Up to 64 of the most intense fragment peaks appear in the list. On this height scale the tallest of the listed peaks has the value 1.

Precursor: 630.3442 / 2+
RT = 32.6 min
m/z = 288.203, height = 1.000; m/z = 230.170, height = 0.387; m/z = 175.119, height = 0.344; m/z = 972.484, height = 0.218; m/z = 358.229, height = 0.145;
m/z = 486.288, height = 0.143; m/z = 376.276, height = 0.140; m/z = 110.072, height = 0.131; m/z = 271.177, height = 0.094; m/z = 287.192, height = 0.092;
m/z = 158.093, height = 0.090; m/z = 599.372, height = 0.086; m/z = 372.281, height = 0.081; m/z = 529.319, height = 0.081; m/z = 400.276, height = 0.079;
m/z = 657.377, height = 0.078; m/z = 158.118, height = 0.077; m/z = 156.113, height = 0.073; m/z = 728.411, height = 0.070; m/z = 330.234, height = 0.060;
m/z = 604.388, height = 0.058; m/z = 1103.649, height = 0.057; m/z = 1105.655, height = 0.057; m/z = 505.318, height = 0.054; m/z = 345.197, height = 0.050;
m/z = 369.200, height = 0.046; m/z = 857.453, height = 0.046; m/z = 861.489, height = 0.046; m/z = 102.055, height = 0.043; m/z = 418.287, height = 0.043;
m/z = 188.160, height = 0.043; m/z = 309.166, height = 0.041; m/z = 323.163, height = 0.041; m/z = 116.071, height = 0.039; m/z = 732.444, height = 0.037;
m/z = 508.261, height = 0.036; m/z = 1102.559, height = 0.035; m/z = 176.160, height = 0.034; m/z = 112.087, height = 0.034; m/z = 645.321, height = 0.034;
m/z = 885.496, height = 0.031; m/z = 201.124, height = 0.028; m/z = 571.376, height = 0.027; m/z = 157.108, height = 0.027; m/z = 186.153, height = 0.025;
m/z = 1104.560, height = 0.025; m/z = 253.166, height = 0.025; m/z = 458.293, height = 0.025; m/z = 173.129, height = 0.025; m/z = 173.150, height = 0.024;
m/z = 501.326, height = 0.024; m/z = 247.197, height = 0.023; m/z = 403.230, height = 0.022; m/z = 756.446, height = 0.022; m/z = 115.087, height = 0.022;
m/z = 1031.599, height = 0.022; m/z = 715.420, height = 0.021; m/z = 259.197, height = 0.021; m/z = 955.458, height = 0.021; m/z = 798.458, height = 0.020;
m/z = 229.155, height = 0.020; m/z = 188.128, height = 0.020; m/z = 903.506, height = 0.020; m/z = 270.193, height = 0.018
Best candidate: [+229.1629]-QQLEEDLR 99%
Modifications: a TMT 6/10/11-plex tag on the N-terminus | Theoretical neutral mass: 1258.6720 Da | Precursor mass error: +1.4 ppm | Explained intensity: 59% | Bonds covered: 7 of 7 | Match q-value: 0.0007 | Source protein: Voltage-dependent L-type calcium channel subunit alpha-1S (Cacna1s, Q02789) | Protein positions: 357-364 | Species: Mus musculus | Neutral mass: 1258.674 Da
Identified fragments: 102.055 imm(E) | 112.087 imm(R-NH3) | 157.108 y1-H2O | 158.093 y1-NH3 | 175.119 y1 | 230.170 cleaved tag | 270.193 y2-H2O | 271.177 y2-NH3 | 288.203 y2 | 330.234 a1 | 358.229 b1 | 403.230 y3 | 458.293 a2 | 486.288 b2 | 571.376 a3 | 599.372 b3 | 728.411 b4 | 857.453 b5 | 955.458 b6-NH3 | 972.484 b6
Looks chimeric with: [+229.1629]-GLEQVEK[+229.1629], 2+, precursor 630.88. Ions: 376.276 y1 | 400.276 b2 | 505.318 y2 | 529.319 b3 | 604.388 y3 | 657.377 b4 | 732.444 y4 | 756.446 b5 | 861.489 y5

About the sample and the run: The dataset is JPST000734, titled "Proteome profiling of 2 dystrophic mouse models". The analysed material came from Mus musculus. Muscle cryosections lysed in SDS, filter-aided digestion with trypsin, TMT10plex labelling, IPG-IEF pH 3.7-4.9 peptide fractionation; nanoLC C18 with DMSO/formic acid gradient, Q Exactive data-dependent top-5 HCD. Sample details: strain: C57BL/6 background; material: tibialis anterior muscle; health: mixed: healthy and Duchenne muscular dystrophy models; time: 16 weeks of age; multiplexed genotypes: wild type, mdx, mdx52 (3 mice each); fraction: IEF fraction 29. The protein sample was treated with trypsin for digestion. The instrument was Q Exactive, and the fragmentation method was HCD.